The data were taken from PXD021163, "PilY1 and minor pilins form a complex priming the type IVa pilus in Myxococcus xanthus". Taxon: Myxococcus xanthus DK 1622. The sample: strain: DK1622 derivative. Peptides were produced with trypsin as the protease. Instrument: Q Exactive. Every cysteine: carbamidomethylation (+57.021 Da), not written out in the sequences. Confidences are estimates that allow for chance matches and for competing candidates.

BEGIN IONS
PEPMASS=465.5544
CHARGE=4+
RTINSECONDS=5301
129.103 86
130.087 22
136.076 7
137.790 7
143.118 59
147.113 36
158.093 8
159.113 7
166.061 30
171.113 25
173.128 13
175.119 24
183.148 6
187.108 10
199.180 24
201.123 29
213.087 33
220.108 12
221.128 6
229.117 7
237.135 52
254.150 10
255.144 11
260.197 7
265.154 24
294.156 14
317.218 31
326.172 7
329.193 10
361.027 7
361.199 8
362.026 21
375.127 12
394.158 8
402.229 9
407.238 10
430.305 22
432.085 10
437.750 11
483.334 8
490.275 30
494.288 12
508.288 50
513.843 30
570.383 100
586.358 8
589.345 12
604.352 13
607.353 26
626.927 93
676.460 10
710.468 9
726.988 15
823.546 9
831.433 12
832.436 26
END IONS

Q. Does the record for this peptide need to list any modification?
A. Nope.

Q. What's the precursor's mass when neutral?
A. 1858.188 Da, i.e. (m/z − 1.00728) × 4.

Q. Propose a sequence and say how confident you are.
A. VHGLTVLLARGLAKLGLK
Certainty: firm, 99%

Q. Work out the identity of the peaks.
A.
129.103,y1-H2O
130.087,y1-NH3
143.118,internal GL-CO
147.113,y1
159.113,y3++
171.113,internal GL
173.128,internal TV-CO
201.123,internal TV
237.135,b2
260.197,y2
294.156,b3
317.218,y3
407.238,b4
430.305,y4
490.275,b5-H2O
508.288,b5
513.843,y10++
570.383,y11++
589.345,b6-H2O
607.353,b6
626.927,y12++
676.460,y13++
726.988,y14++